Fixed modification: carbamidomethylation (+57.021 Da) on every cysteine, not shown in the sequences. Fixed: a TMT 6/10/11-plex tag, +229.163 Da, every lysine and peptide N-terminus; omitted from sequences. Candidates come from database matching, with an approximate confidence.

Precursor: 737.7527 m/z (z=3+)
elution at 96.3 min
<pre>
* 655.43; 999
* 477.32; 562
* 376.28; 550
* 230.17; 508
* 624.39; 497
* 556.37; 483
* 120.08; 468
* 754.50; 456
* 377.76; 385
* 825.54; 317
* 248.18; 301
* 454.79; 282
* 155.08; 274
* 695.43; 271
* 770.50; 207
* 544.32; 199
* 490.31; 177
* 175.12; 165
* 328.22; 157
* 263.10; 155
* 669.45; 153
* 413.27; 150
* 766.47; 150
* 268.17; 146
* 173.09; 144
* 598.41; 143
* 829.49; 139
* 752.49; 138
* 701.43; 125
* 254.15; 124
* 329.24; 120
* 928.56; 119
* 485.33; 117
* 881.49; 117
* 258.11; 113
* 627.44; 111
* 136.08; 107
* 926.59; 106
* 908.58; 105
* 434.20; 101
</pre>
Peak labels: immonium F = 120.08 | internal AT-H2O = 155.08 | internal AT = 173.09 | cleaved tag = 230.17 | internal AAD = 258.11 | internal DF = 263.10 | b1 = 329.24 | y1 = 376.28 | y2 = 477.32 | b3 = 556.37 | y3 = 624.39 | a4 = 627.44 | b4 = 655.43 | y4 = 695.43 | b5 = 754.50 | y5 = 766.47 | b6 = 825.54 | y6 = 881.49 | b7-H2O = 908.58 | b7 = 926.59
Best hit: VLNVVATAADFDAAFTK
Assignment confidence: very strong
Modifications: only the fixed ones; Formula: C96[13C]8H165N21[15N]2O29; Mass error: +0.5 ppm; Matched intensity: 65%; Cleavages seen: 12 of 16; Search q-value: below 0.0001; Organism: Synechococcus elongatus; Neutral mass: 2210.236 Da; Residues the ladder does not order: L2-N3, A8-F11

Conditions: Species: Synechococcus elongatus PCC 7942 = FACHB-805. Cleaved with trypsin. Instrument used: Q Exactive HF.